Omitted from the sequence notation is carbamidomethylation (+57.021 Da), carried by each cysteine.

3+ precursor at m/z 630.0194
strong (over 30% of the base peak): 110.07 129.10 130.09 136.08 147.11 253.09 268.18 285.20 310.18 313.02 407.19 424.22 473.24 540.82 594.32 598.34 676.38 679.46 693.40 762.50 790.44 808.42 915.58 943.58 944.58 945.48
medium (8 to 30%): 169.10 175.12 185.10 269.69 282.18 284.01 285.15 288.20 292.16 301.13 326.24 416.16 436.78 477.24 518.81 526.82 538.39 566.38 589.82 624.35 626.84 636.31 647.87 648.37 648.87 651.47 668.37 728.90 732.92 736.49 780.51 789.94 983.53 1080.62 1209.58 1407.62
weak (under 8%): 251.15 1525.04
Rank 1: KRPAILTYHDVGLNYK
Assignment confidence: 99%
Mods: none | Elemental formula: C87H138N24O23 | Precursor mass error: -0.2 ppm | Protein: Protein NDRG2 (NDRG2, Q9UN36) | Neutral mass: 1887.036 Da | Residues the ladder does not order: K1-R2, P3-I5
Interpreted peaks: 110.07 is imm(H), 129.10 is y1-H2O, 130.09 is y1-NH3, 136.08 is imm(Y), 147.11 is y1, 169.10 is internal PA, 253.09 is internal HD, 268.18 is b2-NH3, 282.18 is internal PAI, 285.15 is internal GLN, 285.20 is b2, 292.16 is y2-H2O, 301.13 is internal YH, 310.18 is y2, 407.19 is y3-NH3, 416.16 is internal YHD, 424.22 is y3, 473.24 is y8²⁺, 538.39 is a5, 540.82 is b9²⁺, 566.38 is b5, 589.82 is b10-NH3²⁺, 594.32 is y5, 598.34 is b10²⁺, 624.35 is precursor-NH3³⁺, 647.87 is b11²⁺, 648.37 is b11²⁺ M+1, 648.87 is b11²⁺ M+2, 651.47 is a6, 676.38 is b12²⁺, 679.46 is b6, 693.40 is y6, 732.92 is b13²⁺, 762.50 is b7-H2O, 780.51 is b7, 789.94 is b14²⁺, 808.42 is y7, 915.58 is a8, 943.58 is b8, 945.48 is y8, 1080.62 is b9, 1209.58 is y10

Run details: The biological source of the sample is Homo sapiens. The method of fragmentation was HCD.